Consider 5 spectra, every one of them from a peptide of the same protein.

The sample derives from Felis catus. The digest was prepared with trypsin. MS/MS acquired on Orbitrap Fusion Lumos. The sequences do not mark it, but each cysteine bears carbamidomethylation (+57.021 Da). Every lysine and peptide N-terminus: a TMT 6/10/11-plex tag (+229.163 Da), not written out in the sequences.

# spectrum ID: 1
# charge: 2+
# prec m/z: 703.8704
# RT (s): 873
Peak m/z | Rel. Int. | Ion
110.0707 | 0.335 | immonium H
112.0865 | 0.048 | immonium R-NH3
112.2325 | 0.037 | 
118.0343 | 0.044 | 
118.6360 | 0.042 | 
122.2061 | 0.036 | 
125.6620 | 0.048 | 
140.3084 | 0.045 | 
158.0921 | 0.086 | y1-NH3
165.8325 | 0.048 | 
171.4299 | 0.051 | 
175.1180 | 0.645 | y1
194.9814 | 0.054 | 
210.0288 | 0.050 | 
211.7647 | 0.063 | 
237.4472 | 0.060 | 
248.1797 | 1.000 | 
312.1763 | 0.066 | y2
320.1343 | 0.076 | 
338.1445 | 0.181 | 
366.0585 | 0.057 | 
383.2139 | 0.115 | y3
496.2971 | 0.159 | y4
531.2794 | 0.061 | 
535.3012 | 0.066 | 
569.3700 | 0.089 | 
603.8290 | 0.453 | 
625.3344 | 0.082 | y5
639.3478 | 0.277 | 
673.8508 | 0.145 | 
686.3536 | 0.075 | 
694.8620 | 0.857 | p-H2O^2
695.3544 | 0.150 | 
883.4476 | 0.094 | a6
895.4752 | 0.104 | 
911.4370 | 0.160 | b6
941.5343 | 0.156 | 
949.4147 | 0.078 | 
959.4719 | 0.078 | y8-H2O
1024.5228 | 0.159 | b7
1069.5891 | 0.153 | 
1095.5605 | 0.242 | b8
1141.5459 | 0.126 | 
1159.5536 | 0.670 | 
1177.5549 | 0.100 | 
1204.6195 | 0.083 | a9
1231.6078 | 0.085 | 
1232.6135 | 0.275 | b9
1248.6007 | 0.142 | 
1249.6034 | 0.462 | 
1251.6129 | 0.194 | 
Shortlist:
  EAHQSEIAHR - 99%

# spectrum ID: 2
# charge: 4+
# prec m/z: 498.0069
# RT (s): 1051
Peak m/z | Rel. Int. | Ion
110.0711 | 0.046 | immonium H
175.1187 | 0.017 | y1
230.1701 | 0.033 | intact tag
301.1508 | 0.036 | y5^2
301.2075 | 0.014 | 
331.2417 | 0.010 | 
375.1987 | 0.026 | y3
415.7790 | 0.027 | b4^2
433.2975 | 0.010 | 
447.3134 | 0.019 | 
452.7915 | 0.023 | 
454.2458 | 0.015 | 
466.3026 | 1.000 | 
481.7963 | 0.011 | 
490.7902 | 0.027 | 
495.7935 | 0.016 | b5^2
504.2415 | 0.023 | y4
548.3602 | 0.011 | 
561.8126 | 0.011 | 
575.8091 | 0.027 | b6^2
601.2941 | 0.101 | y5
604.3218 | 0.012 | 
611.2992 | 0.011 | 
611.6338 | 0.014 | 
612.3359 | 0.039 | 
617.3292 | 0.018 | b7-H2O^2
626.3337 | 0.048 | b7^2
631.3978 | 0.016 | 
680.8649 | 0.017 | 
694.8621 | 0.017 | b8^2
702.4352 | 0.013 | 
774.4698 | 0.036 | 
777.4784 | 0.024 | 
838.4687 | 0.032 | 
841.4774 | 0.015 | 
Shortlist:
  VGSKCCTHPEAER - 99%

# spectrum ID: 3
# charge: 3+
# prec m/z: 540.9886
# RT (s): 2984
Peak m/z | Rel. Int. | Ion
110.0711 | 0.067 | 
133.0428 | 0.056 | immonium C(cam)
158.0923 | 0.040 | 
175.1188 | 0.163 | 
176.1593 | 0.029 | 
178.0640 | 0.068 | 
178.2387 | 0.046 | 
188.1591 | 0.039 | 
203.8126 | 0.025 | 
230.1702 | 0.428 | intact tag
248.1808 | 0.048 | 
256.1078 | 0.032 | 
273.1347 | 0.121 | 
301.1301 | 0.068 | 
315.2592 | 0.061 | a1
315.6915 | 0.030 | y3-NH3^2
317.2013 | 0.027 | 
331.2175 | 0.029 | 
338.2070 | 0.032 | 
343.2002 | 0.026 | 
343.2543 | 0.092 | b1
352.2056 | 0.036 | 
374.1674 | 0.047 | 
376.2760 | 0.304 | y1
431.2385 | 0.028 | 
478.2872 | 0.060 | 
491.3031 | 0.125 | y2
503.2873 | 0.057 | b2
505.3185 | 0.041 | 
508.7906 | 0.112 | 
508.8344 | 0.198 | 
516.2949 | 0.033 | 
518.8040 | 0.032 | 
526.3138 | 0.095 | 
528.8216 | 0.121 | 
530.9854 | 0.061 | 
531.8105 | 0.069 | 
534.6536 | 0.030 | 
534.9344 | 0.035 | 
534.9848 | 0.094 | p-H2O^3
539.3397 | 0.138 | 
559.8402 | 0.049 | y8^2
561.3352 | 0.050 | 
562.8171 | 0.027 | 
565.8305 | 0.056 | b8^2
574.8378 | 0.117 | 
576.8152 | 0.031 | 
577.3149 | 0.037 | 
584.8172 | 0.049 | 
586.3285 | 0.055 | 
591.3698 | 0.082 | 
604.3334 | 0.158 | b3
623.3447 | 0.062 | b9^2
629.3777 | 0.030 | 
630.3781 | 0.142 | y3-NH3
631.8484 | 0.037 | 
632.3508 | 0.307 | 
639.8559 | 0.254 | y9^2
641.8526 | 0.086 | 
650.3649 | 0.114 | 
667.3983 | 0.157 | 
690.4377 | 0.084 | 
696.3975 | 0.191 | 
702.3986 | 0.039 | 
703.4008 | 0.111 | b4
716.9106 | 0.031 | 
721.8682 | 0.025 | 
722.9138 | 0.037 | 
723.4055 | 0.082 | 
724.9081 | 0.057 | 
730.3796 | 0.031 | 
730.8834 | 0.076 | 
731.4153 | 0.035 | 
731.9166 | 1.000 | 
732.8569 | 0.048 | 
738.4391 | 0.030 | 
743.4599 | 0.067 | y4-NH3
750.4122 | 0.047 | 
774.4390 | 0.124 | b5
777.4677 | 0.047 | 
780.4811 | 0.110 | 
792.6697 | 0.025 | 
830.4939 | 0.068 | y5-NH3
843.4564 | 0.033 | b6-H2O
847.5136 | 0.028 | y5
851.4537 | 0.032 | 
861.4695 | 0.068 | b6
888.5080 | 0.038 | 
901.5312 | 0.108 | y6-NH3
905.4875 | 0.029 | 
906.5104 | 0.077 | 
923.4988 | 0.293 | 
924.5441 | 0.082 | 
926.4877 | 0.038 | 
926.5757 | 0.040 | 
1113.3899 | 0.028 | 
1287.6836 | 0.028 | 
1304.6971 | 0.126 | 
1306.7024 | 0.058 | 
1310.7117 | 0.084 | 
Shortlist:
  LCTVASLRDK - 99%

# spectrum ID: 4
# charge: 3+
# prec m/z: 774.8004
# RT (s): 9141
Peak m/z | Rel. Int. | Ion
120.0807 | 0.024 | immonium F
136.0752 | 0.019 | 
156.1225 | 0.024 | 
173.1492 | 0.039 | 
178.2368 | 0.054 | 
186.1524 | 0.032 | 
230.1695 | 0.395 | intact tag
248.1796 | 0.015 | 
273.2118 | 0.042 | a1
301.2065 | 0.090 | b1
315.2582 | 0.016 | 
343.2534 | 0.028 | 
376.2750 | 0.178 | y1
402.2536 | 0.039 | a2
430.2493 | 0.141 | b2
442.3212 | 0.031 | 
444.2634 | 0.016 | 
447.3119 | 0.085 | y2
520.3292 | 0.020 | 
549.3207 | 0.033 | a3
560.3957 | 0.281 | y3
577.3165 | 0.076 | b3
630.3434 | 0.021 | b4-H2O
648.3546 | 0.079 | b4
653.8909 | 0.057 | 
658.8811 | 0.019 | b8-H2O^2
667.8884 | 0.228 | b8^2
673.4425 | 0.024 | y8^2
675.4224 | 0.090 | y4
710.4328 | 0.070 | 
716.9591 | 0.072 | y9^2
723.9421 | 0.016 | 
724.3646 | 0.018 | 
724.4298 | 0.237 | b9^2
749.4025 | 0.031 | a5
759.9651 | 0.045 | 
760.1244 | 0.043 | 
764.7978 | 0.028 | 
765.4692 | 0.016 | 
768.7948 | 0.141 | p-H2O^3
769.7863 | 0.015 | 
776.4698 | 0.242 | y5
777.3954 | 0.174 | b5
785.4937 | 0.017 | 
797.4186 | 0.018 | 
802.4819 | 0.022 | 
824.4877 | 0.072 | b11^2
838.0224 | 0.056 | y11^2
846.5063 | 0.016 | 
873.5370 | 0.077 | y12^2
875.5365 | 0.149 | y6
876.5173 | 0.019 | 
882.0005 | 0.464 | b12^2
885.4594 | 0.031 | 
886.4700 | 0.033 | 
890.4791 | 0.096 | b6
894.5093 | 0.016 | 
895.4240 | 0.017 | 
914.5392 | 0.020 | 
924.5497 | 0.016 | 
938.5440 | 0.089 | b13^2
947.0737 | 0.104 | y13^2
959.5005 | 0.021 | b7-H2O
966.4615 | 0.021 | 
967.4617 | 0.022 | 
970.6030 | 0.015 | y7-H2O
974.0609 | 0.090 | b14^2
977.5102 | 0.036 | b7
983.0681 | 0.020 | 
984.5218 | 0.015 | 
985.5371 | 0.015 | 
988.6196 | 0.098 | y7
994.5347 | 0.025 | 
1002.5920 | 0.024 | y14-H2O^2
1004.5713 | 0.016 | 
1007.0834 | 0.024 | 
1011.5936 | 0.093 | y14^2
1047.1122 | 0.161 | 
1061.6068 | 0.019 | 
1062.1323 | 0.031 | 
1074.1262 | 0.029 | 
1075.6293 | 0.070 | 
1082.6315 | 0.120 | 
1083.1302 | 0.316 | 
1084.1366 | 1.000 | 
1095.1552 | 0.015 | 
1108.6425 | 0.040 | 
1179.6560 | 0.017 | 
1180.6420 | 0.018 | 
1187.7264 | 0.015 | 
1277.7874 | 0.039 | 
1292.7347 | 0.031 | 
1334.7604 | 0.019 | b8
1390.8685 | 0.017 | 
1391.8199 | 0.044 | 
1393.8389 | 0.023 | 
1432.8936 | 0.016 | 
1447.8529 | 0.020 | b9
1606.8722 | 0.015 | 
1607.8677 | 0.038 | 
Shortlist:
  AEFAEISKLVTDLAK - 99%

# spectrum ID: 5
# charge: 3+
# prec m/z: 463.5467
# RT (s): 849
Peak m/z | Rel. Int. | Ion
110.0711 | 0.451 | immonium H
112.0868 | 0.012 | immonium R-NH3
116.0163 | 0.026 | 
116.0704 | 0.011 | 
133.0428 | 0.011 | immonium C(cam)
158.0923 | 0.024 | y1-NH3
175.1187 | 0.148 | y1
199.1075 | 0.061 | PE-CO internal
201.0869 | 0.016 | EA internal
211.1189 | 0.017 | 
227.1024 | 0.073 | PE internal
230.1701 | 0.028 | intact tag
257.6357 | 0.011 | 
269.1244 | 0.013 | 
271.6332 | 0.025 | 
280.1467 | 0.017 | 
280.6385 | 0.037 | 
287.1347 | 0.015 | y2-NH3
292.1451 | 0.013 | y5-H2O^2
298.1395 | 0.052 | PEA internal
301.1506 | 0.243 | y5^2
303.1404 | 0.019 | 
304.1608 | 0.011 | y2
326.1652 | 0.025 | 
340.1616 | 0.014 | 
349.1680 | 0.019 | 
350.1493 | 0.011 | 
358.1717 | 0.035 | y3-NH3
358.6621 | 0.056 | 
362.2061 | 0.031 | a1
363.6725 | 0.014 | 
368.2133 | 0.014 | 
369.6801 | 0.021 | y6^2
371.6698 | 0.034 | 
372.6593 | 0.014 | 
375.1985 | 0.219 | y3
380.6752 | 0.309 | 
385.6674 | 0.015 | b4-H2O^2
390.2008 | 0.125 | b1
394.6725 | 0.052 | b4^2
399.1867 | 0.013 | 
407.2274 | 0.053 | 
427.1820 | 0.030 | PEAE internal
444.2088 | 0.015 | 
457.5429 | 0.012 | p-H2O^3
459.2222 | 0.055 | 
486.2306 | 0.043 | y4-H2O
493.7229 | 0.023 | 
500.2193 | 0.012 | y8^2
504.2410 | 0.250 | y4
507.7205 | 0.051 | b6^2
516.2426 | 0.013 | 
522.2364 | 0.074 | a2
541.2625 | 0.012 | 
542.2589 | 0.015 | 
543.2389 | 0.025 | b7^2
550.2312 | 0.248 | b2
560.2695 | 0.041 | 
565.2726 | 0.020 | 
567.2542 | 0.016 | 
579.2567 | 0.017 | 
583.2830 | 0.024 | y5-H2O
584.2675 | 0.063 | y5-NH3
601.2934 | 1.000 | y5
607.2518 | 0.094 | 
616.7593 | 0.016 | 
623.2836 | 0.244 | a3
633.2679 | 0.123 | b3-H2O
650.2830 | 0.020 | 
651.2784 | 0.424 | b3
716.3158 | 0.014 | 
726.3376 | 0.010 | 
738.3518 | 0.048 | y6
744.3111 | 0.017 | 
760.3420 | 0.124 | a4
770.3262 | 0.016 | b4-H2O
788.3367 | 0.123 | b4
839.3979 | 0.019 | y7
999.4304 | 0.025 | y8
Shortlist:
  CCTHPEAER - 99%

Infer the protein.
Albumin (ALB, P49064).

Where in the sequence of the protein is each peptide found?
EAHQSEIAHR (25-34), LCTVASLRDK (98-107), AEFAEISKLVTDLAK (250-264), VGSKCCTHPEAER (457-469), CCTHPEAER (461-469).

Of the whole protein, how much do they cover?
The peptides cover 48 of the 608 residues, i.e. 8%.